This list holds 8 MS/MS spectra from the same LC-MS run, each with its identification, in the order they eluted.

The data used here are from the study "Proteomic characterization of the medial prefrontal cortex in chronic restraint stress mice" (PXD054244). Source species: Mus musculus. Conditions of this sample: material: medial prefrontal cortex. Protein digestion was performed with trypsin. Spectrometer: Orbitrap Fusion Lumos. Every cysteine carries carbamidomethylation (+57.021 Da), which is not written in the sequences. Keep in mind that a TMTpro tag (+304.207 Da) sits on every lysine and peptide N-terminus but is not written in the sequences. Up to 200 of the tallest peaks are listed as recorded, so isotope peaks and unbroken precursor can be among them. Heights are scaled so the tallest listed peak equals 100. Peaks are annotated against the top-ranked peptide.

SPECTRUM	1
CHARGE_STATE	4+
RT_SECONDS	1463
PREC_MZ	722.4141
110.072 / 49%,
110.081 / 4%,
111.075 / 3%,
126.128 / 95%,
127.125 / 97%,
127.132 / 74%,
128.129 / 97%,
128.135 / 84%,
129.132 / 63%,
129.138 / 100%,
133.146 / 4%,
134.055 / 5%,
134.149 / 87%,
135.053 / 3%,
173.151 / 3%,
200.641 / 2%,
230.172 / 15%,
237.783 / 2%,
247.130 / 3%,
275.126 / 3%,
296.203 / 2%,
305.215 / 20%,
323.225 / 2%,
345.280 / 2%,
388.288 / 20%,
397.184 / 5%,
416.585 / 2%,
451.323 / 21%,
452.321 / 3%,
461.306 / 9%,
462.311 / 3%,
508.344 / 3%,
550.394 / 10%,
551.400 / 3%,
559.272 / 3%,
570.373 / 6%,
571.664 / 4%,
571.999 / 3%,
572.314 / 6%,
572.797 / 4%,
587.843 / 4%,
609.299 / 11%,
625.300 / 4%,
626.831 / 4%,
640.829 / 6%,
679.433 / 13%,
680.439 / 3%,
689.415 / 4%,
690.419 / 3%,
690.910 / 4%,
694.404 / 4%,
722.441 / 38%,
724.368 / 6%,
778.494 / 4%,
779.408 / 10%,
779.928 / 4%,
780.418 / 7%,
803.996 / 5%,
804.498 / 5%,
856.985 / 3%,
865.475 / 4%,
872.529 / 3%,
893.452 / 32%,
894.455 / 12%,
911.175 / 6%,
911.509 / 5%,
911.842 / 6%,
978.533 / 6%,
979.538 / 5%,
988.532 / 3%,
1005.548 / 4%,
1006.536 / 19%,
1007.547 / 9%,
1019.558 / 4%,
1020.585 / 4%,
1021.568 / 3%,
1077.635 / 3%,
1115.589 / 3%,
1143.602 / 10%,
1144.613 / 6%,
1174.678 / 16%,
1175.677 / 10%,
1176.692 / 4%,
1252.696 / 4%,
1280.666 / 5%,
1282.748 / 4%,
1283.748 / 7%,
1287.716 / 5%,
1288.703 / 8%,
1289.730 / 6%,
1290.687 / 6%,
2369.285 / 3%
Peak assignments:
451.32,y1+ +K
550.39,y2+ +V
679.43,y3+ +E
778.49,y4+ +V
1020.59,y7+ +GGQ
1077.64,y8+ +G
1174.68,y9+ +P
587.84,y9++
804.00,y10++ +K
872.53,y11++ +H
609.30,b3+ +CGS
779.41,b5+ +LG
893.45,b6+ +N
1006.54,b7+ +I
1143.60,b8+ +H
1280.67,b9+ +H
640.83,b9++
856.99,b10++ +K
571.66,b10+++
988.53,b7-H2O+
247.13,HH-CO internal
275.13,HH internal
397.18,PGGGQ internal
570.37,HK internal
110.07,imm H
305.22,intact tag
126.13,tag reporter
127.13,tag reporter
127.13,tag reporter
128.13,tag reporter
128.14,tag reporter
129.13,tag reporter
129.14,tag reporter
133.15,tag reporter
134.15,tag reporter
111.08,imm H 13C
551.40,y2+ 13C
572.00,b10+++ 13C
680.44,y3+ 13C
780.42,b5+ 13C
804.50,y10++ 13C
894.46,b6+ 13C
1007.55,b7+ 13C
1144.61,b8+ 13C
1175.68,y9+ 13C
Proposed sequence: CGSLGNIHHKPGGGQVEVK
P(correct): 0.99
Theoretical neutral mass: 2885.6116 Da; Error: +5.4 ppm; Protein: Microtubule-associated protein tau (Mapt, P10637)

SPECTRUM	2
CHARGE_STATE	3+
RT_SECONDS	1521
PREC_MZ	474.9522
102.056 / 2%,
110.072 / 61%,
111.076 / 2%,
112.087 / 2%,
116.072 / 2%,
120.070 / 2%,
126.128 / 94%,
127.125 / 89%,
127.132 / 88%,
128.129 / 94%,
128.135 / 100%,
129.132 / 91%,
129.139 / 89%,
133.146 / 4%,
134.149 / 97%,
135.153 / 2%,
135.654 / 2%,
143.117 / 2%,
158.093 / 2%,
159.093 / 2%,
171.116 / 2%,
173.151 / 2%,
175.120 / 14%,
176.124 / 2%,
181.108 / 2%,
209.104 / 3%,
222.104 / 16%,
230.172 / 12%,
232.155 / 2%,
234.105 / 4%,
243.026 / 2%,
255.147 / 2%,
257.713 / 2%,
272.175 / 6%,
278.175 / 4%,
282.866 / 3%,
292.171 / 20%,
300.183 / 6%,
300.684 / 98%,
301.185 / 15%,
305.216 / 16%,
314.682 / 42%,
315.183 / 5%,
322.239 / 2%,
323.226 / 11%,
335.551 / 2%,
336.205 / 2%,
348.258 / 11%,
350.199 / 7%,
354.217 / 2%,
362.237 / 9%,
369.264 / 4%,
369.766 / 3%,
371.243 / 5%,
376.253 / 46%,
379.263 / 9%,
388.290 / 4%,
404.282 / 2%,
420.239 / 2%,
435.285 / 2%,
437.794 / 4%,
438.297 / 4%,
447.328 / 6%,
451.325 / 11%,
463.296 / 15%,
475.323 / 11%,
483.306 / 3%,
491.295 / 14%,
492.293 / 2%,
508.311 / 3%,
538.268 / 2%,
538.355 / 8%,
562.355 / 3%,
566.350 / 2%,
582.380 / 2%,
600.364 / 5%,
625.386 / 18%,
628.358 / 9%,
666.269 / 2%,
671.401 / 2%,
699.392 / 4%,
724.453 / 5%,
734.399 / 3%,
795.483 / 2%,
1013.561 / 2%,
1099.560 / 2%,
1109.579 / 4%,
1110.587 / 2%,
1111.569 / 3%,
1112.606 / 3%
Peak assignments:
451.33,y1+ +K
538.36,y2+ +S
625.39,y3+ +S
724.45,y4+ +V
795.48,y5+ +A
491.30,b1+ +W
628.36,b2+ +H
314.68,b2++
699.39,b3+ +A
350.20,b3++
354.22,y4-NH3++
463.30,a1+
600.36,a2+
671.40,a3+
110.07,imm H
159.09,imm W
305.22,intact tag
126.13,tag reporter
127.13,tag reporter
127.13,tag reporter
128.13,tag reporter
128.14,tag reporter
129.13,tag reporter
129.14,tag reporter
133.15,tag reporter
134.15,tag reporter
135.15,tag reporter
111.08,imm H 13C
315.18,b2++ 13C
Proposed sequence: WHAVSSK
P(correct): 0.99
Theoretical neutral mass: 1421.8276 Da; Error: +5.0 ppm; Protein: Microtubule-actin cross-linking factor 1, isoforms 6/7 (Macf1, Q69ZZ9)

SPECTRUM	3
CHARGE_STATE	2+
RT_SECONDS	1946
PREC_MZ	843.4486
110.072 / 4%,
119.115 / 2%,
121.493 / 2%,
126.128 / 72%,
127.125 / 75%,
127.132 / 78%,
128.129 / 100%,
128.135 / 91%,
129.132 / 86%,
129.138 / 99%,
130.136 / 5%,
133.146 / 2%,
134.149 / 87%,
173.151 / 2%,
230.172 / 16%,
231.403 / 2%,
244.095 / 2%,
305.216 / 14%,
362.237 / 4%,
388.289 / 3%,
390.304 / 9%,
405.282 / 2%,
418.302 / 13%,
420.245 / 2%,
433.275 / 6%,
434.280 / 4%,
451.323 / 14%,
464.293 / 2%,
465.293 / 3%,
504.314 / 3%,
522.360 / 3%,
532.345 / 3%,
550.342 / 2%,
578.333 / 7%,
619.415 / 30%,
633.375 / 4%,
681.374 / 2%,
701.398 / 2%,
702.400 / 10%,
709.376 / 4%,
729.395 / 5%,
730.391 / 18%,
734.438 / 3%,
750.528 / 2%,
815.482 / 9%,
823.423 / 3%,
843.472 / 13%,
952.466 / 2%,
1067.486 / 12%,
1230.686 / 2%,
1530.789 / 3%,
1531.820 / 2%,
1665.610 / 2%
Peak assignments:
451.32,y1+ +K
522.36,y2+ +A
619.42,y3+ +P
734.44,y4+ +D
418.30,b1+ +I
578.33,b2+ +C
709.38,b3+ +M
823.42,b4+ +N
952.47,b5+ +E
1067.49,b6+ +D
390.30,a1+
550.34,a2+
681.37,a3+
244.10,NE internal
305.22,intact tag
126.13,tag reporter
127.13,tag reporter
127.13,tag reporter
128.13,tag reporter
128.14,tag reporter
129.13,tag reporter
129.14,tag reporter
130.14,tag reporter
133.15,tag reporter
134.15,tag reporter
Proposed sequence: ICMNEDPAK
P(correct): 0.99
Theoretical neutral mass: 1684.8774 Da; Error: +3.1 ppm; Protein: Scaffold protein ILK (Ilk, O55222)

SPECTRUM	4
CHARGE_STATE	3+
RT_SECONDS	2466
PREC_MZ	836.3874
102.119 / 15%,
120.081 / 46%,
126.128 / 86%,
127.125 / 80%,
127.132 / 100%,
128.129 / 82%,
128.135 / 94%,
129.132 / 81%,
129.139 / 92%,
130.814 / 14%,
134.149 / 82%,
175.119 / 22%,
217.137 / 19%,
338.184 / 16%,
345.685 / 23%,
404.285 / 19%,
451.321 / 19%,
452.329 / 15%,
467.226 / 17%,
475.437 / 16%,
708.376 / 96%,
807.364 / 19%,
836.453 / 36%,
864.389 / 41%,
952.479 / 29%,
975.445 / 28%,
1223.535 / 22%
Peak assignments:
175.12,y1+ +R
338.18,y2+ +Y
467.23,y3+ +E
807.36,y6+ +PQD
864.39,y7+ +G
404.29,b1+ +V
708.38,b4+ +CSG
952.48,b6+ +PF
120.08,imm F
126.13,tag reporter
127.13,tag reporter
127.13,tag reporter
128.13,tag reporter
128.14,tag reporter
129.13,tag reporter
129.14,tag reporter
134.15,tag reporter
Proposed sequence: VCSGPFFGGAACQGPQDEYR
P(correct): 0.90
Theoretical neutral mass: 2506.1330 Da; Error: +2.9 ppm; Protein: Adhesion G protein-coupled receptor B1 (Adgrb1, Q3UHD1)

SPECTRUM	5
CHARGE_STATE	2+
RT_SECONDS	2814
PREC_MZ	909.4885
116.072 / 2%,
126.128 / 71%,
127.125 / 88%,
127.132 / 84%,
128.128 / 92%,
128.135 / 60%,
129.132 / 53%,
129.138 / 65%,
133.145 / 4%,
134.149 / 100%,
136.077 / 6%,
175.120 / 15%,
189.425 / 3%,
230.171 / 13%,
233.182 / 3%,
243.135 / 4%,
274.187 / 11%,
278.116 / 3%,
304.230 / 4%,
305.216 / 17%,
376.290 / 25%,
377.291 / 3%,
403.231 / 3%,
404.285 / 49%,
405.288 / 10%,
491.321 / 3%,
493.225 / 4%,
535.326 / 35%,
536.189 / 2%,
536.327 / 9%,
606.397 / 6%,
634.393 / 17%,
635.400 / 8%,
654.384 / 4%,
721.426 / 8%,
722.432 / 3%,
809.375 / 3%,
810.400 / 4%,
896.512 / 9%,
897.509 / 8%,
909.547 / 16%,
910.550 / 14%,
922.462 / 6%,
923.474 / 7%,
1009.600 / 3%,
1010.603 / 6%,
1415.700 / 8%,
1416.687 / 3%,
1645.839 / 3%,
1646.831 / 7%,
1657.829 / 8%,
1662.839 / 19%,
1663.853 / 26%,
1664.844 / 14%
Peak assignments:
175.12,y1+ +R
274.19,y2+ +V
403.23,y3+ +E
809.38,y6+ +YNE
922.46,y7+ +I
404.29,b1+ +V
491.32,b2+ +S
654.38,b3+ +Y
896.51,b5+ +LE
1009.60,b6+ +I
376.29,a1+
136.08,imm Y
305.22,intact tag
126.13,tag reporter
127.13,tag reporter
127.13,tag reporter
128.13,tag reporter
128.14,tag reporter
129.13,tag reporter
129.14,tag reporter
133.15,tag reporter
134.15,tag reporter
377.29,a1+ 13C
405.29,b1+ 13C
897.51,b5+ 13C
923.47,y7+ 13C
Proposed sequence: VSYLEIYNEEVR
P(correct): 0.99
Theoretical neutral mass: 1816.9532 Da; Error: +5.1 ppm; Protein: Kinesin-like protein KIF3A (Kif3a, P28741)

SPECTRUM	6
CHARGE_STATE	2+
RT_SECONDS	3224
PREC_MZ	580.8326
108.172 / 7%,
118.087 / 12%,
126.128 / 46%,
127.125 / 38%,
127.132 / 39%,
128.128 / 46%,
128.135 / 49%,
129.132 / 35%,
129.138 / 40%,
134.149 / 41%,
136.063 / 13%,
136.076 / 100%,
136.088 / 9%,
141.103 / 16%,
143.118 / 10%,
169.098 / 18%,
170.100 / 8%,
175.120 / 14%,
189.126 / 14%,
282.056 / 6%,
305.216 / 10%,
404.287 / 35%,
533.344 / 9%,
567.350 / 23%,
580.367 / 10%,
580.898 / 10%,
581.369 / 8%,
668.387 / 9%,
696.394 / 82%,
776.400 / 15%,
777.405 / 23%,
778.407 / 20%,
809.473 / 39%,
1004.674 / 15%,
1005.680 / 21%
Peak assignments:
118.09,y1+ +V
189.13,y2+ +A
404.29,b1+ +V
567.35,b2+ +Y
696.39,b3+ +E
809.47,b4+ +L
136.08,imm Y
305.22,intact tag
126.13,tag reporter
127.13,tag reporter
127.13,tag reporter
128.13,tag reporter
128.14,tag reporter
129.13,tag reporter
129.14,tag reporter
134.15,tag reporter
Proposed sequence: VYELYAV
P(correct): 0.98
Theoretical neutral mass: 1159.6450 Da; Error: +4.9 ppm; Protein: Transmembrane protein 11, mitochondrial (Tmem11, Q8BK08)

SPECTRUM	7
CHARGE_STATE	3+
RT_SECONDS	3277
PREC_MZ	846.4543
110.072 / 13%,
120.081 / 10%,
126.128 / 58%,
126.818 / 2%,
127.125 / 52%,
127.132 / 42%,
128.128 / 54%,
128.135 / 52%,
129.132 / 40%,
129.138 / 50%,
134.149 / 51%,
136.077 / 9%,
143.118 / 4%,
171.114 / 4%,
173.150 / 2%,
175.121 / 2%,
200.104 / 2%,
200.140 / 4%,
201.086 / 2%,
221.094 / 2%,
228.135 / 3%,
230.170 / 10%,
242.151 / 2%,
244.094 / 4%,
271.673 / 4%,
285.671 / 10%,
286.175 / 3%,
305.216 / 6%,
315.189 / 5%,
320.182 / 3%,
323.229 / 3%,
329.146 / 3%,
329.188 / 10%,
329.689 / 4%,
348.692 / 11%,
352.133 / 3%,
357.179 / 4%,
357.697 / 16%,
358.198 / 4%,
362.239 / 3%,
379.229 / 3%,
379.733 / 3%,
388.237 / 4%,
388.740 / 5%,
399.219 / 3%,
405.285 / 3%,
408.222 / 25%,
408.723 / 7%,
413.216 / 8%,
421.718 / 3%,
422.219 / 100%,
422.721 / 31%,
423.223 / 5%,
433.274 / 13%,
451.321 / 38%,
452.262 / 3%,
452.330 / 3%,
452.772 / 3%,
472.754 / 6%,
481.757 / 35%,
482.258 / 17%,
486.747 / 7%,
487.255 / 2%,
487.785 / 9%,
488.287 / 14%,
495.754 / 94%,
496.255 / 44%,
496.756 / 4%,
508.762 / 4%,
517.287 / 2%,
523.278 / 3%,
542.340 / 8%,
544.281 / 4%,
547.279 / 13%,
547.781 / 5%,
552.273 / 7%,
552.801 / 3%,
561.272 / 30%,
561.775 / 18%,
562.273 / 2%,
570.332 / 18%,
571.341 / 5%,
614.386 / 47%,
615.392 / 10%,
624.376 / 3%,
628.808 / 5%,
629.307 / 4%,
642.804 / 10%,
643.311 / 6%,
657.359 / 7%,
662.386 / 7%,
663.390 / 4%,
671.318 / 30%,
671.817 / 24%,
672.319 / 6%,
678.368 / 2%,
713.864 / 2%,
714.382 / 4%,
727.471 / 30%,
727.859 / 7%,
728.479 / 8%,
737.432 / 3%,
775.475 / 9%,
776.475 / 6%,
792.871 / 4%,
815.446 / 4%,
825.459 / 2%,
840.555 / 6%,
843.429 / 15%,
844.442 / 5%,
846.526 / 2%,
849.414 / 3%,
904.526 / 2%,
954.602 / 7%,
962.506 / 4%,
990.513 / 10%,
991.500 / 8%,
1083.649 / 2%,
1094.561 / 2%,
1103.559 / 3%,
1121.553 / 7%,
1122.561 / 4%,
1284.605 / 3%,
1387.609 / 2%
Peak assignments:
451.32,y1+ +K
614.39,y2+ +Y
727.47,y3+ +L
840.56,y4+ +L
954.60,y5+ +N
1083.65,y6+ +E
362.24,b1+ +G
433.27,b2+ +A
570.33,b3+ +H
285.67,b3++
657.36,b4+ +S
329.19,b4++
714.38,b5+ +G
357.70,b5++
843.43,b6+ +E
422.22,b6++
990.51,b7+ +F
495.75,b7++
1121.55,b8+ +M
561.27,b8++
1284.61,b9+ +Y
642.80,b9++
671.32,b10++ +G
727.86,b11++ +L
849.41,b13++ +EN
962.51,b15++ +LL
320.18,b4-H2O++
348.69,b5-H2O++
413.22,b6-H2O++
486.75,b7-H2O++
552.27,b8-H2O++
405.29,a2+
542.34,a3+
143.12,GL-CO internal
171.11,GL internal
200.14,NL-CO internal
221.09,YG internal
228.14,NL internal
244.09,EN internal
352.13,MYG internal
357.18,LEN internal
110.07,imm H
120.08,imm F
136.08,imm Y
305.22,intact tag
126.13,tag reporter
127.13,tag reporter
127.13,tag reporter
128.13,tag reporter
128.14,tag reporter
129.13,tag reporter
129.14,tag reporter
134.15,tag reporter
286.18,b3++ 13C
329.69,b4++ 13C
358.20,b5++ 13C
422.72,b6++ 13C
423.22,b6++ 13C2
496.26,b7++ 13C
496.76,b7++ 13C2
561.78,b8++ 13C
562.27,b8++ 13C2
615.39,y2+ 13C
643.31,b9++ 13C
671.82,b10++ 13C
672.32,b10++ 13C2
728.48,y3+ 13C
1122.56,b8+ 13C
Proposed sequence: GAHSGEFMYGLENLLYK
P(correct): 0.99
Theoretical neutral mass: 2536.3281 Da; Error: +5.1 ppm; Protein: Intermembrane lipid transfer protein VPS13C (Vps13c, Q8BX70)

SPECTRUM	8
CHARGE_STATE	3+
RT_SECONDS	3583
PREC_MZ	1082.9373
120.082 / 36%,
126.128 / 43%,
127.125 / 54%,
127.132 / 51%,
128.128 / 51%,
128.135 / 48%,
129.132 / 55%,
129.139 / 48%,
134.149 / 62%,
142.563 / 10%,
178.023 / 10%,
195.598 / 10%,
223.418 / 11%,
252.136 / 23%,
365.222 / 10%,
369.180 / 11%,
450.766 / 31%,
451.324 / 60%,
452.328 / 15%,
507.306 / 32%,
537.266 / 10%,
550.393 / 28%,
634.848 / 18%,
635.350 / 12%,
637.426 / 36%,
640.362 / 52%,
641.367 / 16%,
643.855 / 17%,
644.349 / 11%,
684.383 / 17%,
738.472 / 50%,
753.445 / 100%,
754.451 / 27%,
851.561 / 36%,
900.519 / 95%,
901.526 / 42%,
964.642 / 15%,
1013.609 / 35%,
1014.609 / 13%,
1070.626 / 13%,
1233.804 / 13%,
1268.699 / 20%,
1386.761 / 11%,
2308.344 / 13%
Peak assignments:
451.32,y1+ +K
550.39,y2+ +V
637.43,y3+ +S
738.47,y4+ +T
851.56,y5+ +L
964.64,y6+ +I
640.36,b3+ +TYA
753.45,b4+ +L
900.52,b5+ +F
1013.61,b6+ +I
1070.63,b7+ +G
1268.70,b9-H2O+
120.08,imm F
126.13,tag reporter
127.13,tag reporter
127.13,tag reporter
128.13,tag reporter
128.14,tag reporter
129.13,tag reporter
129.14,tag reporter
134.15,tag reporter
452.33,y1+ 13C
641.37,b3+ 13C
754.45,b4+ 13C
901.53,b5+ 13C
1014.61,b6+ 13C
Proposed sequence: TYALFIGDTVLVDEDGPATILTSVK
P(correct): 0.90
Theoretical neutral mass: 3245.7932 Da; Error: -1.0 ppm